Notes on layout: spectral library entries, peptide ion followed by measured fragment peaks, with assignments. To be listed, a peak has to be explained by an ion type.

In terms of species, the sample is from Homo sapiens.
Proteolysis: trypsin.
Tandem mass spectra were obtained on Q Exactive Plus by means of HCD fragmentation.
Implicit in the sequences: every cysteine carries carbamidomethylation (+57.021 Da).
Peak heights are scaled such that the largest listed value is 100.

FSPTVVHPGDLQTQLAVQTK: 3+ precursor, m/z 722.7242
```text
• [110.071,44%] (immonium H)
• [120.081,100%] (immonium F)
• [129.102,27%] (y1-H2O)
• [147.113,12%] (y1)
• [171.113,17%] (internal AV)
• [199.108,17%] (internal PT)
• [200.139,14%] (internal VQ-CO)
• [207.113,88%] (a2)
• [228.135,15%] (internal VQ)
• [230.114,13%] (internal QT)
• [235.108,53%] (b2)
• [248.161,19%] (y2)
• [376.219,15%] (y3)
• [475.288,22%] (y4)
• [508.783,16%] (y9++)
• [534.302,27%] (internal PTVVH)
• [546.325,51%] (y5)
• [566.796,14%] (b11-H2O++)
• [644.692,60%] (y18+++)
• [659.410,46%] (y6)
• [699.885,32%] (y13++)
• [768.413,25%] (b7)
• [787.463,20%] (y7)
• [867.483,16%] (y16++)
• [888.521,41%] (y8)
• [909.503,12%] (y17-NH3++)
• [918.000,28%] (y17++)
• [918.502,37%] (y17++ iso1)
• [958.029,19%] (y18-NH3++)
• [966.538,87%] (y18++)
• [1010.047,15%] (y19++)
• [1016.570,19%] (y9)
• [1132.586,14%] (b11-H2O)
• [1398.754,40%] (y13)
```
ID confidence: secure